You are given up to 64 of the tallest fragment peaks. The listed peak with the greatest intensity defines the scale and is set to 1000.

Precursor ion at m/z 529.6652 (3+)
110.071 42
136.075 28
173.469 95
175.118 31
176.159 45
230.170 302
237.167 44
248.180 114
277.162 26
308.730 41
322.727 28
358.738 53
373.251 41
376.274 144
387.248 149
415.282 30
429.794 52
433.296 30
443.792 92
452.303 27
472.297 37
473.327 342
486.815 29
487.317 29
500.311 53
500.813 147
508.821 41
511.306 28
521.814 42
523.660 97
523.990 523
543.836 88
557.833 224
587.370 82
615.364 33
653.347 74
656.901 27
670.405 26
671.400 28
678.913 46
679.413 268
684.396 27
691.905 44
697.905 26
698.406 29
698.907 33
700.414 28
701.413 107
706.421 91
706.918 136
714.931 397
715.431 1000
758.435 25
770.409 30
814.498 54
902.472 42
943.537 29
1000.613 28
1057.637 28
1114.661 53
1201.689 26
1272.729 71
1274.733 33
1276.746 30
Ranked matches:
1) (tmt)-K(tmt)E(cam)INNPK(tmt) | 0.65
2) (tmt)-K(tmt)E(cam)LNNPK(tmt) | 0.25
The I/L forms fit the peaks equally well.
Observed mass: 1585.974 Da
Explained peaks (best match): tag ion = 230.170; y2^2 = 237.167; y1 = 376.274; b2^2 = 387.248; b3^2 = 443.792; y2 = 473.327; b4^2 = 500.813; prec-18^3 = 523.660; prec-17^3 = 523.990; b5^2 = 557.833; y3 = 587.370; y4 = 701.413; y5 = 814.498; b4 = 1000.613; b5 = 1114.661

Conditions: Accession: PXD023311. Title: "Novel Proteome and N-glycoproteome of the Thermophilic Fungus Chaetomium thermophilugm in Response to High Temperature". This one is from Thermochaetoides thermophila. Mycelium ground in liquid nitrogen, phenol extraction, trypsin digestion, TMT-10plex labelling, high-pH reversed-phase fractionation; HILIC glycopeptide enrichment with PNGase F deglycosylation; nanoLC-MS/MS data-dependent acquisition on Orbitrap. Sample conditions: strain: CGMCC 3.17990; material: mycelium; medium: CCM medium; time: 3 days growth; temperature: 30, 50 and 55 °C mixed in one TMT set; fraction: 11. Digestion of the proteins employed trypsin. Data were collected with HCD fragmentation on Q Exactive Plus.